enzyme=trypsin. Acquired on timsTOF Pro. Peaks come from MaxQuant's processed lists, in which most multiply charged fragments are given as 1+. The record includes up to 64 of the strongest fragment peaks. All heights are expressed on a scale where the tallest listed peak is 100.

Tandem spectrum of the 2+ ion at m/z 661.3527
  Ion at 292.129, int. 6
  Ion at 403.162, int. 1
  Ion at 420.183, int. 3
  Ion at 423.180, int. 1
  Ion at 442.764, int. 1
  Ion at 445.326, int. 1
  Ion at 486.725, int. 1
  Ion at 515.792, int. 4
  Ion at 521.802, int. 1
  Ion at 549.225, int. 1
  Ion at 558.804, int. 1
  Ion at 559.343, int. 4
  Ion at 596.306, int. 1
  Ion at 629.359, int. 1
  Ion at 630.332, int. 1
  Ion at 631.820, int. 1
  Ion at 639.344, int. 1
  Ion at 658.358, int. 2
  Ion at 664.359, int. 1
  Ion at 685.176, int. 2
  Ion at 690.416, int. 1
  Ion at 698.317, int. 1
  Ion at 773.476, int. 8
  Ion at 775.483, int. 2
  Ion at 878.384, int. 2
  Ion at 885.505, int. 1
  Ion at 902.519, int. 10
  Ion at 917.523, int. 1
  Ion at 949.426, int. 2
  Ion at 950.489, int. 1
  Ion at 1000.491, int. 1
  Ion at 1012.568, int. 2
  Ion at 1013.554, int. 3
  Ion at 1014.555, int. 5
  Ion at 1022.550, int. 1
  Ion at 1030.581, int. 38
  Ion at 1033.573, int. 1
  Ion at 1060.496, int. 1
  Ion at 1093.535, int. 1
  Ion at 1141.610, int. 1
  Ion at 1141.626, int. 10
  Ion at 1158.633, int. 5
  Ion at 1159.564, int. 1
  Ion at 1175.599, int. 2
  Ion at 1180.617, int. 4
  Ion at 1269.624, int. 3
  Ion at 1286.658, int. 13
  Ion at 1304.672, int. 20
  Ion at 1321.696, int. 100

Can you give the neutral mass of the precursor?
The m/z less the proton mass (1.00728), all multiplied by 2, is 1320.691 Da.

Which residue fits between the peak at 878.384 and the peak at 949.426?
The residue matching the gap of 71.042 is alanine (A), residue mass 71.037.

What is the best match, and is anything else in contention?
1. YQQEK(+86.04)DALLK	90%

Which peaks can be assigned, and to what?
b(2): 292.13
b(3)-NH3: 403.16
b(3): 420.18
y(8)^2: 515.79
b(4): 549.23
y(5): 559.34
y(6): 773.48
b(6): 878.38
y(7): 902.52
b(7): 949.43
y(8)-H2O: 1012.57
y(8)-NH3: 1013.55
y(8): 1030.58
y(9)-NH3: 1141.61
y(9): 1158.63
b(9): 1175.60
precursor: 1321.70

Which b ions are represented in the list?
b2, b3, b4, b6, b7 and b9.